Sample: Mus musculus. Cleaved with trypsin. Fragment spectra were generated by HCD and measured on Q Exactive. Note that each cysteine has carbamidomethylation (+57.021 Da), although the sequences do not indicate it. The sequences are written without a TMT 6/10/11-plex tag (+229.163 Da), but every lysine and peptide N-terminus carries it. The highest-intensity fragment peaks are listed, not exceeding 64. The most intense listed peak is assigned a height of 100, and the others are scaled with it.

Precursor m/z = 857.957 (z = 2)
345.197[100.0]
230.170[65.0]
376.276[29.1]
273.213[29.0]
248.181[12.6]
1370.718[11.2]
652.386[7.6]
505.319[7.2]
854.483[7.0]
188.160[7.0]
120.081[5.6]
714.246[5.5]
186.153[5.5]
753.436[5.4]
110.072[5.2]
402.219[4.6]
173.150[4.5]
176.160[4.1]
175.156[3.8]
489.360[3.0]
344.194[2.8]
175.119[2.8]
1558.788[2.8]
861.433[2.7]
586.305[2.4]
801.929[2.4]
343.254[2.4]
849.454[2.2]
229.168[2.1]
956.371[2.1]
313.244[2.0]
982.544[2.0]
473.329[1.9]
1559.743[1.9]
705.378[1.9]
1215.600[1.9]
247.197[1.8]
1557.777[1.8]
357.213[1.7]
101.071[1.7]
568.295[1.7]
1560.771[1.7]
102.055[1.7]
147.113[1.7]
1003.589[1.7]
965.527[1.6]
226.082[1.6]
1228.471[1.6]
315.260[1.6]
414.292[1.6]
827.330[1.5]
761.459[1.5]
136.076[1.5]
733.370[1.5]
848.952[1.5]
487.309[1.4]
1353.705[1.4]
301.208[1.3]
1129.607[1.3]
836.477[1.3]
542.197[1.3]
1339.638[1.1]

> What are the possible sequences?
N(deam)GPSFQTTFEK (firm, 99%)

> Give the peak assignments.
mz,ion
345.197,b1+
230.170,intact tag
376.276,y1+
1370.718,y10+
652.386,y3+
505.319,y2+
854.483,y5+
120.081,immonium F
753.436,y4+
402.219,b2+
861.433,b6+
586.305,b4+
849.454,precursor-H2O++ 13C
982.544,y6+
705.378,a5+
101.071,immonium Q
568.295,b4-H2O+
102.055,immonium E
733.370,b5+
848.952,precursor-H2O++
487.309,y2-H2O+
1129.607,y7+
836.477,y5-H2O+
1339.638,b10+

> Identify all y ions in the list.
y1, y2, y3, y4, y5, y6, y7 and y10.

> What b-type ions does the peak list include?
b1, b2, b4, b5, b6 and b10.

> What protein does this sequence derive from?
Intermembrane lipid transfer protein VPS13C (Vps13c, Q8BX70), residues 1000 to 1010.

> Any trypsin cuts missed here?
None were missed.